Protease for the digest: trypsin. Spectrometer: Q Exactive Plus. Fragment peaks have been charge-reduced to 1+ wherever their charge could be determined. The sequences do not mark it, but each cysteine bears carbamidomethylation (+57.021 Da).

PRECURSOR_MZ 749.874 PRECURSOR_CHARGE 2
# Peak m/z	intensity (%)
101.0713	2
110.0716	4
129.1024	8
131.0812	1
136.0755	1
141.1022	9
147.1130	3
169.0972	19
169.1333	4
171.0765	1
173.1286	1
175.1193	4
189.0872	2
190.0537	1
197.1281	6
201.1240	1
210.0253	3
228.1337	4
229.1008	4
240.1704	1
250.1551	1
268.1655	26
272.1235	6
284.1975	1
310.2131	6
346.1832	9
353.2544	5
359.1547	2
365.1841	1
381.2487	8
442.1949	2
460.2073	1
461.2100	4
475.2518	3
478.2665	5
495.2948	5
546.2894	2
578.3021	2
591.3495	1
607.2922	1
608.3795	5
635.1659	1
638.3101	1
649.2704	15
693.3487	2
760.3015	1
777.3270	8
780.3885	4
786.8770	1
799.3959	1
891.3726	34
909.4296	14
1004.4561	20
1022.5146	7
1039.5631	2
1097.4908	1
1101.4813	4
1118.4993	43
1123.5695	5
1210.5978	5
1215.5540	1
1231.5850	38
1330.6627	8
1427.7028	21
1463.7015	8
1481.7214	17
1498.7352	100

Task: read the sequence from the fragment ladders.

The precursor ion at m/z 749.874 carries charge 2+, so its neutral mass is 1497.733 Da.

Here is the y series, read from the C-terminus and starting from water plus a proton (19.018):
y1 175.1193: +156.1015 = R
y3 346.1832: +171.0639 = a gap, perhaps G + N
y4 461.2100: +115.0268 = D
y6 649.2704: +188.0604 = a gap, perhaps G + M, or S + T
y7 777.3270: +128.0566 = Q
y8 891.3726: +114.0456 = N
y9 1004.4561: +113.0835 = L/I
y10 1118.4993: +114.0432 = N
y11 1231.5850: +113.0857 = L/I
y12 1330.6627: +99.0777 = V
y13 1427.7028: +97.0401 = P
What remains between the final y ion and the whole peptide (MH+)? 71.04 = A

Reading the b ions from the N-terminus, with a proton (1.007) as the start:
b2 169.0972: +168.0899 = a gap, perhaps A + P
b3 268.1655: +99.0683 = V
b4 381.2487: +113.0832 = L/I
b5 495.2948: +114.0461 = N
b6 608.3795: +113.0847 = L/I

These singly charged ions give only part of the sequence: APVLNLNQ[188.0604 Da]D[171.0639 Da]R. L = Leu or Ile.

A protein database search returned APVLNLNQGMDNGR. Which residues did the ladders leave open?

GM accounts for the 188.0604 gap (calc. 188.062).
NG accounts for the 171.0639 gap (calc. 171.064).
The peptide's calculated mass is 1497.736 Da.

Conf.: 0.99
What each peak is: Imm-Q = 101.0713, a(2) = 141.1022, b(2) = 169.0972, internal-PV-CO = 169.1333, y(1) = 175.1193, internal-PV = 197.1281, internal-LN = 228.1337, a(3) = 240.1704, b(3)-H2O = 250.1551, b(3) = 268.1655, internal-PVL = 310.2131, y(3) = 346.1832, a(4) = 353.2544, b(4) = 381.2487, y(4) = 461.2100, b(5)-NH3 = 478.2665, b(5) = 495.2948, b(6)-NH3 = 591.3495, y(11)-H2O 2+ = 607.2922, b(6) = 608.3795, y(6) = 649.2704, y(7)-NH3 = 760.3015, y(7) = 777.3270, y(8) = 891.3726, y(9) = 1004.4561, y(10)-NH3 = 1101.4813, y(10) = 1118.4993, y(11) = 1231.5850, y(12) = 1330.6627, y(13) = 1427.7028, parent = 1498.7352